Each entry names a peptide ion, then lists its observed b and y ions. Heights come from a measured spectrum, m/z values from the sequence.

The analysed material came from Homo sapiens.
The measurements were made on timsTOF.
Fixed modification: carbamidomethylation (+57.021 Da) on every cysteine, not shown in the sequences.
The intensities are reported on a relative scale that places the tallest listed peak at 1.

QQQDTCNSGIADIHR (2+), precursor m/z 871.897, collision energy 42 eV
  425.262, 1.000 <y3>
  601.258, 0.217 <b5>
  611.326, 0.301 <y5>
  724.410, 0.337 <y6>
  761.288, 0.687 <b6>
  781.432, 0.590 <y7>
  868.464, 0.458 <y8>

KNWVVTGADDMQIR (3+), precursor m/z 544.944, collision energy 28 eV
  243.145, 0.451 <b2>
  288.203, 0.323 <y2>
  416.262, 0.812 <y3>
  429.224, 0.714 <b3>
  528.293, 0.970 <b4>
  547.302, 0.955 <y4>
  602.803, 0.090 <y11(2+)>
  627.361, 0.519 <b5>
  662.329, 0.902 <y5>
  728.409, 0.556 <b6>
  777.356, 1.000 <y6>
  785.430, 0.571 <b7>
  848.393, 0.699 <y7>
  856.468, 0.474 <b8>
  905.415, 0.398 <y8>
  1006.462, 0.707 <y9>
  1086.521, 0.654 <b10>

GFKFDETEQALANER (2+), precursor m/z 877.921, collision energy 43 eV
  333.192, 0.456 <b3>
  418.204, 0.528 <y3>
  489.242, 0.139 <y4>
  595.287, 0.283 <b5>
  602.326, 0.306 <y5>
  673.363, 1.000 <y6>
  724.330, 0.206 <b6>
  801.421, 0.050 <y7>
  825.378, 0.278 <b7>
  930.464, 0.050 <y8>
  1031.512, 0.267 <y9>
  1160.554, 0.350 <y10>
  1275.581, 0.050 <y11>

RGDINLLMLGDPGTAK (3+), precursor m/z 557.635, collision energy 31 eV
  319.198, 0.243 <y3>
  329.157, 0.243 <b3>
  376.219, 0.304 <y4>
  442.241, 0.174 <b4>
  473.272, 1.000 <y5>
  542.303, 0.121 <b10(2+)>
  556.284, 0.551 <b5>
  588.299, 0.328 <y6>
  645.320, 0.275 <y7>
  669.368, 0.158 <b6>
  758.404, 0.433 <y8>
  782.452, 0.308 <b7>
  889.445, 0.376 <y9>
  913.492, 0.296 <b8>
  1002.529, 0.073 <y10>

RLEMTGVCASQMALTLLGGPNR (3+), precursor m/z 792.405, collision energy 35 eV
  386.215, 0.470 <y3>
  443.236, 0.756 <y4>
  470.782, 0.279 <y9(2+)>
  474.225, 0.258 <b8(2+)>
  500.258, 1.000 <y5>
  509.744, 0.367 <b9(2+)>
  530.276, 0.223 <b4>
  613.342, 0.502 <y6>
  617.289, 0.413 <b11(2+)>
  631.323, 0.290 <b5>
  682.810, 0.318 <b12(2+)>
  688.345, 0.360 <b6>
  718.328, 0.283 <b13(2+)>
  726.426, 0.322 <y7>
  774.870, 0.184 <b14(2+)>
  787.413, 0.212 <b7>
  794.900, 0.290 <y15(2+)>
  825.394, 0.389 <b15(2+)>
  827.473, 0.283 <y8>
  872.945, 0.216 <y17(2+)>
  923.469, 0.067 <y18(2+)>
  938.478, 0.226 <b17(2+)>
  940.557, 0.170 <y9>
  947.444, 0.134 <b8>
  966.989, 0.325 <b18(2+)>
  1011.595, 0.261 <y10>
  1018.481, 0.290 <b9>
  1105.513, 0.152 <b10>
  1142.635, 0.170 <y11>
  1233.571, 0.039 <b11>
  1270.694, 0.177 <y12>
  1435.649, 0.127 <b13>

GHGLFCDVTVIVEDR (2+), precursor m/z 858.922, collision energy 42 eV
  365.193, 0.326 <b4>
  512.262, 1.000 <b5>
  518.257, 0.379 <y4>
  631.341, 0.356 <y5>
  672.292, 0.295 <b6>
  730.409, 0.462 <y6>
  787.319, 0.462 <b7>
  831.457, 0.765 <y7>
  930.525, 0.250 <y8>
  1045.552, 0.508 <y9>
  1086.504, 0.076 <b10>

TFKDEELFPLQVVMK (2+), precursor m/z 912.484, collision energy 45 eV
  476.290, 0.958 <y4>
  604.349, 0.743 <y5>
  621.288, 0.569 <b5>
  717.433, 1.000 <y6>
  750.330, 0.535 <b6>
  814.486, 0.319 <y7>
  863.415, 0.590 <b7>
  961.554, 0.403 <y8>
  1010.483, 0.479 <b8>
  1074.638, 0.556 <y9>
  1107.536, 0.132 <b9>
  1203.681, 0.410 <y10>
  1332.723, 0.292 <y11>

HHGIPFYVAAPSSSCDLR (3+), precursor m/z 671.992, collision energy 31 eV
  275.125, 0.233 <b2>
  288.203, 0.198 <y2>
  332.147, 0.141 <b3>
  426.711, 0.342 <b7(2+)>
  445.231, 0.390 <b4>
  461.208, 0.351 <y8(2+)>
  476.245, 0.808 <b8(2+)>
  496.727, 0.524 <y9(2+)>
  511.764, 0.633 <b9(2+)>
  532.245, 0.195 <y10(2+)>
  547.283, 0.128 <b10(2+)>
  563.261, 0.172 <y4>
  650.293, 0.262 <y5>
  689.352, 0.633 <b6>
  737.325, 0.677 <y6>
  785.372, 0.300 <y14(2+)>
  824.357, 0.521 <y7>
  852.415, 0.562 <b7>
  920.428, 0.204 <b17(2+)>
  921.409, 1.000 <y8>
  951.484, 0.329 <b8>
  992.447, 0.141 <y9>
  1022.521, 0.355 <b9>
  1063.484, 0.671 <y10>
  1093.558, 0.188 <b10>
  1162.552, 0.195 <y11>
  1277.643, 0.077 <b12>

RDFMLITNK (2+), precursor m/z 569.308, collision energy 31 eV
  261.156, 0.461 <y2>
  362.203, 0.649 <y3>
  475.287, 0.390 <y4>
  550.244, 0.370 <b4>
  663.328, 1.000 <b5>
  719.412, 0.403 <y6>
  776.412, 0.578 <b6>
  877.460, 0.299 <b7>
  991.503, 0.117 <b8>

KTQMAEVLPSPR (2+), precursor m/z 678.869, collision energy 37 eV
  358.208, 0.758 <b3>
  456.257, 0.571 <y4>
  489.249, 0.297 <b4>
  560.286, 0.736 <b5>
  569.341, 0.769 <y5>
  668.409, 0.989 <y6>
  689.329, 0.703 <b6>
  788.397, 0.857 <b7>
  797.452, 0.989 <y7>
  868.489, 0.561 <y8>
  901.481, 1.000 <b8>
  1127.588, 0.483 <y10>
  1182.619, 0.330 <b11>
  1228.635, 0.637 <y11>